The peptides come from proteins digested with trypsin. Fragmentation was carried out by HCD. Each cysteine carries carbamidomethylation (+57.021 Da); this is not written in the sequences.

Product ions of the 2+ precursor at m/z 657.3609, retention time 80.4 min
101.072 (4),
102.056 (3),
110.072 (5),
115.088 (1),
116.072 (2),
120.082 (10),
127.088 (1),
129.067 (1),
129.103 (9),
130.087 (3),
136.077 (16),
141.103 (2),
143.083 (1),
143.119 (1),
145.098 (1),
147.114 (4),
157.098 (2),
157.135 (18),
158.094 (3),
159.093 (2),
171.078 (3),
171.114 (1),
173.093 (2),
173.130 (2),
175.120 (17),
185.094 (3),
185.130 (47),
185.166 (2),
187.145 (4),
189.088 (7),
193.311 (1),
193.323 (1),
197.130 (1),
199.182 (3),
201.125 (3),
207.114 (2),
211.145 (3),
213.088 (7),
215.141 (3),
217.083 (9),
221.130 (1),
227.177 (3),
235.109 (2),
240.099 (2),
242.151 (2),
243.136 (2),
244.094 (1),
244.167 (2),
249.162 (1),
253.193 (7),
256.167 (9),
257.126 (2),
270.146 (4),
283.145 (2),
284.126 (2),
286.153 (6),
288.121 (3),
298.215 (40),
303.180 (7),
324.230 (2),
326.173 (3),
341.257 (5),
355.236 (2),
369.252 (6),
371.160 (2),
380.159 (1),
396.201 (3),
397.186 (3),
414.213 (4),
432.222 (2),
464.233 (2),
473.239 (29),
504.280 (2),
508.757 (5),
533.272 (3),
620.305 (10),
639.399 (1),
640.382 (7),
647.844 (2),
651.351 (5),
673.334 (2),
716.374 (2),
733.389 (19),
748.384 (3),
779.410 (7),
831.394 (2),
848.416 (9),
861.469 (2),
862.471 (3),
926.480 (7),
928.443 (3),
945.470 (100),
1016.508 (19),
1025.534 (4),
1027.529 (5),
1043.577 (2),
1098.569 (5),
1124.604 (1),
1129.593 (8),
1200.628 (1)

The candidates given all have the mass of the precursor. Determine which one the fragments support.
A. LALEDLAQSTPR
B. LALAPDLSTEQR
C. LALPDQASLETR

Candidate B, LALAPDLSTEQR. Ion types: b and y; matched: 7 for A, 16 for B and 7 for C.

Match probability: 0.99
Peak identities: Q immonium at 101.072; E immonium at 102.056; a2 at 157.135; y1-NH3 at 158.094; internal ST-H2O at 171.078; internal LS-CO at 173.130; y1 at 175.120; internal PD-CO at 185.094; b2 at 185.130; internal ST at 189.088; internal LS at 201.125; internal PD at 213.088; internal ALA at 256.167; internal APD at 284.126; y2-NH3 at 286.153; b3 at 298.215; y2 at 303.180; internal PDL at 326.173; a4 at 341.257; b4 at 369.252; y3-H2O at 414.213; y3 at 432.222; y8-H2O^2 at 464.233; y8^2 at 473.239; y9^2 at 508.757; y4 at 533.272; y5 at 620.305; y6 at 733.389; y7-NH3 at 831.394; y7 at 848.416; y8-NH3 at 928.443; y8 at 945.470; y9 at 1016.508; y10 at 1129.593; y11 at 1200.628